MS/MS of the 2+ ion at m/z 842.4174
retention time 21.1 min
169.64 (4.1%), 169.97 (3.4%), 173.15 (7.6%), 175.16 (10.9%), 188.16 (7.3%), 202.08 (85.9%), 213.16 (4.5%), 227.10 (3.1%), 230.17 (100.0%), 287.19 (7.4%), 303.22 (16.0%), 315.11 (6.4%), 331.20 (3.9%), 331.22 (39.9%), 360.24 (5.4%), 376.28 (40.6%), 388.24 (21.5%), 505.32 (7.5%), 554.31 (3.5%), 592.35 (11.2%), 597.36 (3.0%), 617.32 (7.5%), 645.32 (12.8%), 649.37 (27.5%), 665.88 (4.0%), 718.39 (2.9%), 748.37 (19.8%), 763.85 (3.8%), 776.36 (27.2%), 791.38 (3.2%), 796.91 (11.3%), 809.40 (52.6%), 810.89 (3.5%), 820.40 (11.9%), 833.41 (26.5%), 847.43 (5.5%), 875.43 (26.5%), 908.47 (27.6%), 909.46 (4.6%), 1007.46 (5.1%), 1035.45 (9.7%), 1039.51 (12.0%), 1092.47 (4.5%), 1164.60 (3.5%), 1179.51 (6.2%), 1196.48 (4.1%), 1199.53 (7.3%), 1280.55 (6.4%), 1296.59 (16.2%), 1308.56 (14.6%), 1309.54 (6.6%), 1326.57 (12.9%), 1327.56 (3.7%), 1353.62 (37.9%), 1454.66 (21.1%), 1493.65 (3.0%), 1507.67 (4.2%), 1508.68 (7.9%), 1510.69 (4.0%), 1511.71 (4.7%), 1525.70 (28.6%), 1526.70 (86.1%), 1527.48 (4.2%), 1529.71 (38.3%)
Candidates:
#1 (tmt)-TGPC(cam)MVC(cam)GSEK(tmt) (0.99)
Modified residues: a TMT 6/10/11-plex tag on the N-terminus, carbamidomethylation on C4, carbamidomethylation on C7 and a TMT 6/10/11-plex tag on K11
Calculated mass: 1682.8196 Da
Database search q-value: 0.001
Residues whose order the peaks leave open: none
Fragment matches:
169.64 (4.1%) [?], 169.97 (3.4%) [?], 173.15 (7.6%) [?], 175.16 (10.9%) [?], 188.16 (7.3%) [?], 202.08 (85.9%) [?], 213.16 (4.5%) [?], 227.10 (3.1%) [?], 230.17 (100.0%) [tag ion], 287.19 (7.4%) [?], 303.22 (16.0%) [a1], 315.11 (6.4%) [internal-GPC(cam)], 331.20 (3.9%) [?], 331.22 (39.9%) [b1], 360.24 (5.4%) [a2], 376.28 (40.6%) [y1], 388.24 (21.5%) [b2], 505.32 (7.5%) [y2], 554.31 (3.5%) [?], 592.35 (11.2%) [y3], 597.36 (3.0%) [?], 617.32 (7.5%) [a4], 645.32 (12.8%) [b4], 649.37 (27.5%) [y4], 665.88 (4.0%) [?], 718.39 (2.9%) [?], 748.37 (19.8%) [a5], 763.85 (3.8%) [?], 776.36 (27.2%) [b5], 791.38 (3.2%) [y5-H2O], 796.91 (11.3%) [?], 809.40 (52.6%) [y5], 810.89 (3.5%) [?], 820.40 (11.9%) [?], 833.41 (26.5%) [p-H2O^2+], 847.43 (5.5%) [a6], 875.43 (26.5%) [b6], 908.47 (27.6%) [y6], 909.46 (4.6%) [?], 1007.46 (5.1%) [a7], 1035.45 (9.7%) [b7], 1039.51 (12.0%) [y7], 1092.47 (4.5%) [b8], 1164.60 (3.5%) [?], 1179.51 (6.2%) [b9], 1196.48 (4.1%) [?], 1199.53 (7.3%) [y8], 1280.55 (6.4%) [?], 1296.59 (16.2%) [y9], 1308.56 (14.6%) [b10], 1309.54 (6.6%) [?], 1326.57 (12.9%) [?], 1327.56 (3.7%) [?], 1353.62 (37.9%) [y10], 1454.66 (21.1%) [?], 1493.65 (3.0%) [?], 1507.67 (4.2%) [?], 1508.68 (7.9%) [?], 1510.69 (4.0%) [?], 1511.71 (4.7%) [?], 1525.70 (28.6%) [?], 1526.70 (86.1%) [?], 1527.48 (4.2%) [?], 1529.71 (38.3%) [?]

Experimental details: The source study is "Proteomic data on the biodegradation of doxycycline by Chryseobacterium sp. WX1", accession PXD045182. The sample is from Chryseobacterium sp. P567. Experimental condition: strain: WX1; material: cells; time: 24 h; medium: doxycycline degradation medium. Digestion protease: trypsin. The peptide ions were fragmented by HCD; the mass spectrometer was Orbitrap Exploris 480.